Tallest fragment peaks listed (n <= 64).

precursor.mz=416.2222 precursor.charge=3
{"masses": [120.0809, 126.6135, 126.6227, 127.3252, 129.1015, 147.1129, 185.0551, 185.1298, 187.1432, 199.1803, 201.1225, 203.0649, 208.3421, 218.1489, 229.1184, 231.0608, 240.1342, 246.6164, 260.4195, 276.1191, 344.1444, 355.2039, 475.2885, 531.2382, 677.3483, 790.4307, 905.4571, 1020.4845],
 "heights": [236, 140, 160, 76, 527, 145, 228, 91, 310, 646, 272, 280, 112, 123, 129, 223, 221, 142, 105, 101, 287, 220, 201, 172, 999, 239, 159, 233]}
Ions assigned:
y(1)+	147.1129
y(2)+	218.1489
y(4)+	475.2885
y(6)+	677.3483
y(7)+	790.4307
y(8)+	905.4571
y(9)+	1020.4845
y(1)-H2O+	129.1015
y(2)-NH3+	201.1225
a(2)+	199.1803
int. SD-H2O	185.0551
int. SD	203.0649
int. ID	229.1184
int. DD	231.0608
int. IDD	344.1444
Shortlist:
* IIDDLSDEKAK [firm]
PTMs: none | Formula: C53H91N13O21 | Calculated mass: 1245.6452 Da | Precursor mass error: -0.4 ppm | Intensity explained: 69% | Bonds covered: 7 of 10 | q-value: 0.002 | From protein: Uncharacterized protein (MEDL_49925, A0A8S3TVE5) | Location: 141-151 | Observed mass: 1245.645 Da | Order taken from the database: S6-D7, E8-K9

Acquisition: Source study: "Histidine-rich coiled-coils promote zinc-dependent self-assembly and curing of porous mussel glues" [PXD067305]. Taxon: Mytilus edulis. The sample was digested using trypsin. Tandem mass spectra were obtained on Orbitrap Fusion.